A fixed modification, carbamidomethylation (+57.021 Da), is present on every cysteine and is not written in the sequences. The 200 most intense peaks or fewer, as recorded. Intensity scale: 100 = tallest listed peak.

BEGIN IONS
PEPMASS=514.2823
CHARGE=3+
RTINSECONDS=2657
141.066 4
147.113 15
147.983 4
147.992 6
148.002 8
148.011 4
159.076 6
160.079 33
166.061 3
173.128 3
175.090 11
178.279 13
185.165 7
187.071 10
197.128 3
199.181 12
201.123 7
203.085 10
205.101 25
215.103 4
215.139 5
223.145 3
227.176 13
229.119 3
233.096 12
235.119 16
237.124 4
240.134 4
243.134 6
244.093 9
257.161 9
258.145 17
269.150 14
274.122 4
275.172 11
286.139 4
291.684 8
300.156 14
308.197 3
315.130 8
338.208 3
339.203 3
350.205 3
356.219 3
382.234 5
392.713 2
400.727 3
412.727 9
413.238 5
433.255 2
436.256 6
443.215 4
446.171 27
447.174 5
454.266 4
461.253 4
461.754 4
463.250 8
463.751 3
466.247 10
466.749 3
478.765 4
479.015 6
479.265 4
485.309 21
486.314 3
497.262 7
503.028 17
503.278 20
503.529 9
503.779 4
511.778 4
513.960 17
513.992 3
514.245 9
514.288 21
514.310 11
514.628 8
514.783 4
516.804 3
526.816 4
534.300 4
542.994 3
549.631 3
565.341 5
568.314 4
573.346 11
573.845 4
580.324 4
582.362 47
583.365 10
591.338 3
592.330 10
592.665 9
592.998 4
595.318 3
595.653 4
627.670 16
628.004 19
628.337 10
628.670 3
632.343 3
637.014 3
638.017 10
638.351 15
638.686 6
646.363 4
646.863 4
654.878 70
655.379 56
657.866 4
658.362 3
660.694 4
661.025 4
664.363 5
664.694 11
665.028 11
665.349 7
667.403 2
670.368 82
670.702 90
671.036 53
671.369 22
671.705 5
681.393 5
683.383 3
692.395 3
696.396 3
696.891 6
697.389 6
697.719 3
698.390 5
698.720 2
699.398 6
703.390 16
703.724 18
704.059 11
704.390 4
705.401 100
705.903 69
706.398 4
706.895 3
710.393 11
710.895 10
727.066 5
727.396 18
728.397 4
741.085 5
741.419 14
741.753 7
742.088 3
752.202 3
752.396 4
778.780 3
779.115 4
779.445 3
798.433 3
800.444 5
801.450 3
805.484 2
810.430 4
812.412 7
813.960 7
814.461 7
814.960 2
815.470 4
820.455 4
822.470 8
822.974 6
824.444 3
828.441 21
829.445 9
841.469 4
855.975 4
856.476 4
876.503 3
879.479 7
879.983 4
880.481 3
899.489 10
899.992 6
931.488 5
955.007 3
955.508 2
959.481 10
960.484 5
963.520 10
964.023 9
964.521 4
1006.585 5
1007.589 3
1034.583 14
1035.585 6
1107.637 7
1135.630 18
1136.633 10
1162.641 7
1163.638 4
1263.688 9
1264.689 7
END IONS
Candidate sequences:
  MTYLRFFPPLQK: very strong
Modified residues: none
Chemical formula: C75H113N17O16S
Precursor error: -1.4 ppm
Order taken from the database: P9-L10
Peaks accounted for:
ion	m/z
y1	147.113
a2	205.101
b2	233.096
y2-H2O	257.161
y2-NH3	258.145
y2	275.172
y5^2	291.684
internal PPL	308.197
internal PLQ	339.203
internal YLR	433.255
internal PPLQ	436.256
y4	485.309
y4+i	486.314
y8^2	516.804
internal TYLR	534.300
y5-NH3	565.341
y9^2	573.346
y9^2+i	573.845
internal YLRF	580.324
y5	582.362
y5+i	583.365
y10-NH3^2	646.363
y10-NH3^2+i	646.863
y10^2	654.878
y10^2+i	655.379
b5	665.349
y11-H2O^2	696.396
y11-NH3^2	696.891
y11-NH3^2+i	697.389
y11^2	705.401
y11^2+i	705.903
b6	812.412
y7	876.503
a7	931.488
b7	959.481
b7+i	960.484

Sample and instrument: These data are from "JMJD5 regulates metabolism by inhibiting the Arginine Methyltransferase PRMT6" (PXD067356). The study covers Homo sapiens and Mus musculus. Conditions of this sample: genotype: JMJD5 catalytically dead mutant. Protease: trypsin. Precursors were fragmented using HCD; instrument: Orbitrap Fusion Lumos.